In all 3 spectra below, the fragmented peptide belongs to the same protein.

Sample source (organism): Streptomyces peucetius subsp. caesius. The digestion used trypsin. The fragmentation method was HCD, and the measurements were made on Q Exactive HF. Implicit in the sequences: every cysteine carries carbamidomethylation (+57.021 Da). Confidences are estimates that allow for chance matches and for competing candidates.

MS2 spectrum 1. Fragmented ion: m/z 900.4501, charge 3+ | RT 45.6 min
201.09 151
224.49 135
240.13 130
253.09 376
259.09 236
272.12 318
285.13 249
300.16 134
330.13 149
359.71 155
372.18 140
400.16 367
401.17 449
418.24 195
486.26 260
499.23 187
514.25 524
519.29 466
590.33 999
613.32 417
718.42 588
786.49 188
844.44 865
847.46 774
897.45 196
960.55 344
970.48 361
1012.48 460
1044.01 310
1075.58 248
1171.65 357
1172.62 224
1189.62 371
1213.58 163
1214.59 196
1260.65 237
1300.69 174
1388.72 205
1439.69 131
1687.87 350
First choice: AAEELVFHDPTTGAANDIEKATATAR
Match probability: 0.99
Fragment ions: int(AE) 201.09, int(HD) 253.09, int(EE) 259.09, b3 272.12, int(FH) 285.13, int(PTT) 300.16, int(AEE) 330.13, y7++ 359.71, int(EEL) 372.18, int(FHD) 400.16, b4 401.17, y4 418.24, a5 486.26, int(VFHD) 499.23, b5 514.25, y5 519.29, y6 590.33, b6 613.32, y7 718.42, y17++ 844.44, y8 847.46, b8 897.45, y9 960.55, y19++ 970.48, b9 1012.48, y20++ 1044.01, y10 1075.58, y11 1189.62, y12 1260.65, y14 1388.72, b14 1439.69, y17 1687.87

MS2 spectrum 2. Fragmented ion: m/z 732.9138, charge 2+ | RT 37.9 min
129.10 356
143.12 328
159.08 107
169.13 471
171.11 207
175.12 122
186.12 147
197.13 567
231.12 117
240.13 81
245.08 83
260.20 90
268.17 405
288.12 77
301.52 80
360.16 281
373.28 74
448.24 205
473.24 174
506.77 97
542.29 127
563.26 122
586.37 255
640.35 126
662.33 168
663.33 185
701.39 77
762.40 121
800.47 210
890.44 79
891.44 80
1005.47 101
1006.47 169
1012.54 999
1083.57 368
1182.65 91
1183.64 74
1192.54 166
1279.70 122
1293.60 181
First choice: GKPVAPDVDLGAVAR
Match probability: 0.99
Fragment ions: y1 175.12, b2 186.12, int(PVA) 268.17, y10++ 506.77, y11++ 542.29, y6 586.37, y13++ 640.35, y7 701.39, y8 800.47, y10 1012.54, y11 1083.57, y12 1182.65, y13 1279.70
Probably co-isolated: AVTGEDEVVDLCR, charge 2, m/z 731.85; its peaks: b2 171.11, y3 448.24, y4 563.26, y5 662.33, y7 890.44, y8 1005.47

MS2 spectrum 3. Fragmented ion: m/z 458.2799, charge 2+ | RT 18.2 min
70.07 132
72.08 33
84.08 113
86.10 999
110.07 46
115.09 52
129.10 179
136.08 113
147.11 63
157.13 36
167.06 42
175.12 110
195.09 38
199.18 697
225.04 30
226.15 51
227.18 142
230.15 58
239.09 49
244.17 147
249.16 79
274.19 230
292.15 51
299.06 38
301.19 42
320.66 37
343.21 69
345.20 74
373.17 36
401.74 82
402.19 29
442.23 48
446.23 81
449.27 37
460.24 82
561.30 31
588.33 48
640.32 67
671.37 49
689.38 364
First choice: LITKDTPK
Match probability: 0.99
Fragment ions: P immonium 70.07, K-NH3 immonium 84.08, L/I immonium 86.10, y1-H2O 129.10, y1 147.11, a2 199.18, y2-H2O 226.15, b2 227.18, int(TK) 230.15, y2 244.17, y7++ 401.74, y4-H2O 442.23, parent-H2O++ 449.27, y4 460.24, y5 588.33, y6-H2O 671.37, y6 689.38

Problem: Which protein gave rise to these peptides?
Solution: ATP-dependent zinc metalloprotease FtsH (ftsH, A0ABY6I9C2).

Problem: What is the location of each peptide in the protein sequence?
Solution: LITKDTPK (160-167), GKPVAPDVDLGAVAR (356-370), AAEELVFHDPTTGAANDIEKATATAR (493-518).

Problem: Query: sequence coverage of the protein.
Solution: 49 of 677 residues; coverage 7%.